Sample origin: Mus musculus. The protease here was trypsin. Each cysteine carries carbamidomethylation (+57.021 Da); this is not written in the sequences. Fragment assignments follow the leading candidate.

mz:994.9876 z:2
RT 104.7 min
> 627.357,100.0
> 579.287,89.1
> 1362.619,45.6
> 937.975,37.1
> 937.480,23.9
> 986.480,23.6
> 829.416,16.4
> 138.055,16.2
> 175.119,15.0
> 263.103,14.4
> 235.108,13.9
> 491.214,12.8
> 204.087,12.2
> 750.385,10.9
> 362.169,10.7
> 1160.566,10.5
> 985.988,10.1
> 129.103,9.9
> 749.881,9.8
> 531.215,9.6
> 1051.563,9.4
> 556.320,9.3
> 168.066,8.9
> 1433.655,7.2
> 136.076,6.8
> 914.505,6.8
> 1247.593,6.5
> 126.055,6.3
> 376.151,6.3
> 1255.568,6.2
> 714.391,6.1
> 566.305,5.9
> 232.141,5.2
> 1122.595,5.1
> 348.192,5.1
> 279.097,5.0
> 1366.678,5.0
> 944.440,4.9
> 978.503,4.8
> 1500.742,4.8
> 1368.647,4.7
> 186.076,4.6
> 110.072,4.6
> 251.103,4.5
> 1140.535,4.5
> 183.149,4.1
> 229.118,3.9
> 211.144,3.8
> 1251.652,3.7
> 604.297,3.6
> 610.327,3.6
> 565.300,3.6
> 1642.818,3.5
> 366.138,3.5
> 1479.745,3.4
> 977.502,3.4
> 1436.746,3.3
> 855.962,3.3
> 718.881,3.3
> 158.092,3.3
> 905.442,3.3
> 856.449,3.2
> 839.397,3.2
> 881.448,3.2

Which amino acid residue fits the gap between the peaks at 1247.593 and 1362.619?
Taking the difference yields 115.026, in agreement with aspartate (D), residue mass 115.027.

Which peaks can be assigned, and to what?
y1 +R 175.119 | y2 +G 232.141 | y5 +PVQ 556.320 | y6 +A 627.357 | y8 +SD 829.416 | y9 +D 944.440 | y11++ +GR 579.287 | y14++ +ILD 749.881 | y17++ +FVE 937.480 | b2 +DF 263.103 | b3 +V 362.169 | b4 +E 491.214 | b5 +I 604.297 | b10 1160.566 | b11 +S 1247.593 | b12 +D 1362.619 | b13 +A 1433.655 | y1-NH3 158.092 | y6-NH3 610.327 | y11-NH3 1140.535 | y12-NH3 1255.568 | y13-NH3 1368.647 | a2 235.108 | p-H2O++ 985.988 | p-NH3++ 986.480 | internal-VE 229.118 | y14++ 13C 750.385 | y17++ 13C 937.975

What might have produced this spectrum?
DFVEILDGRDSDAPVQGR
Certainty: 0.99

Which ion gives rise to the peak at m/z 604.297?
The signal at m/z 604.297 is annotated b5: the first 5 residues (DFVEI), charge 1+.